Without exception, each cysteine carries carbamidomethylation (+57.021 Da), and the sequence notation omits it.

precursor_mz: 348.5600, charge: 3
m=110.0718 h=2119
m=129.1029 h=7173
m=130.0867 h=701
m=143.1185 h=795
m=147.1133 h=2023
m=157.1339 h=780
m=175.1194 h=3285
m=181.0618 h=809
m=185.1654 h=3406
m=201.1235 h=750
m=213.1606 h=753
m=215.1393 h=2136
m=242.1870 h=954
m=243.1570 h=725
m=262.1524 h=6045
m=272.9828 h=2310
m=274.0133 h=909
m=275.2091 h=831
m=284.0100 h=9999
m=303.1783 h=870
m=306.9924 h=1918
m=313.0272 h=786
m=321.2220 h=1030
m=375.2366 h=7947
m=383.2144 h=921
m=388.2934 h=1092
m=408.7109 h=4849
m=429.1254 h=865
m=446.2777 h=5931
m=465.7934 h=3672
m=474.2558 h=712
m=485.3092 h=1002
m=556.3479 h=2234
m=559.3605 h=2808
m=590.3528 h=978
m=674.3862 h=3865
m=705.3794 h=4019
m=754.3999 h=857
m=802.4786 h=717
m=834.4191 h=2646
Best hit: LKKN[+0.9840]LALSR [near certain]
PTMs: deamidation on N4; Mass error: +7.9 ppm; Cleavages seen: 8 of 8; Organism: Homo sapiens
Fragment matches:
* 175.1194 = y(1)
* 262.1524 = y(2)
* 375.2366 = y(3)
* 446.2777 = y(4)
* 559.3605 = y(5)
* 674.3862 = y(6)
* 802.4786 = y(7)
* 465.7934 = y(8)²⁺
* 242.1870 = b(2)
* 485.3092 = b(4)
* 243.1570 = b(4)²⁺

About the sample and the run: Species of origin: Homo sapiens. Protease for the digest: trypsin. Peptide fragmentation: HCD.